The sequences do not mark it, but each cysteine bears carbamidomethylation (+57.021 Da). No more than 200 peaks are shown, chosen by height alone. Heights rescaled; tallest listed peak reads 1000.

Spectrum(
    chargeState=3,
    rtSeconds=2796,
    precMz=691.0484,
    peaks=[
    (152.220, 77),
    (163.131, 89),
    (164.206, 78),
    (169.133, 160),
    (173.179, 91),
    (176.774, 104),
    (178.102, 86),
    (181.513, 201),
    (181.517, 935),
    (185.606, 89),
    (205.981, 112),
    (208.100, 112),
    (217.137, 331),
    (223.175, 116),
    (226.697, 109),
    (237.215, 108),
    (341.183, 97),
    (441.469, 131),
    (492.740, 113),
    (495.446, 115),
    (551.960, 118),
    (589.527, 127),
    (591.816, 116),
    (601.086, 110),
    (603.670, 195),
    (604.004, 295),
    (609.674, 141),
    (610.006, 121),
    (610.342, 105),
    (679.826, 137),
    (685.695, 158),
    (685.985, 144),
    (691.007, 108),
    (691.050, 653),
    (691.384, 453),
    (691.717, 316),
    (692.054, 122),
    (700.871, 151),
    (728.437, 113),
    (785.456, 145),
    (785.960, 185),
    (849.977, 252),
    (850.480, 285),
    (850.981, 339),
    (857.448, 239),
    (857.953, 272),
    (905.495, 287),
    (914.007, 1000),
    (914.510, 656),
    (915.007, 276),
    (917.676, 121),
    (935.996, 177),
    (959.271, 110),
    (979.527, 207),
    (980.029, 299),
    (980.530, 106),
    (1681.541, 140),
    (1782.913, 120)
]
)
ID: IMQENTALIKEINELRR - high, 90%
Mods: none | Elemental formula: C88H155N27O28S | Monoisotopic mass: 2070.1256 Da | Error: -1.1 ppm | Matched intensity: 53% | Cleavages seen: 5 of 16 | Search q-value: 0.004 | Neutral mass: 2070.123 Da | Residues the ladder does not order: T6-R17
Peak labels: y15++ 914.01; y15++ isotope 914.51; precursor+++ 691.05; precursor+++ isotope 691.38; y14++ 2nd isotope 850.98; a2+ 217.14; precursor+++ 2nd isotope 691.72; y16++ isotope 980.03; y15-NH3++ 905.50; y14++ isotope 850.48; y15++ 2nd isotope 915.01; y14++ 849.98; y16++ 979.53; y13++ isotope 785.96; y13++ 785.46; y15+++ 609.67; precursor+++ 3rd isotope 692.05; y15+++ isotope 610.01; y12++ 728.44; y16++ 2nd isotope 980.53; y15+++ 2nd isotope 610.34

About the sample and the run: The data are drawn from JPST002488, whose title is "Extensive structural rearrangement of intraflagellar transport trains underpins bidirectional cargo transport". The biological material was derived from Chlamydomonas reinhardtii. Sample details: strain: CC-4422 (dhc1b-3, mt+); genotype: dhc1b-3 temperature-sensitive dynein-2 heavy chain mutant; material: cilia; treatment: 34 °C for 10 hours, in situ DSSO cross-linking; medium: Tris-acetate-phosphate (TAP); extract: DSSO cross-linked peptides, size exclusion chromatography fraction; fraction: SEC C4. The peptides come from proteins digested with trypsin. Instrument | Orbitrap Eclipse.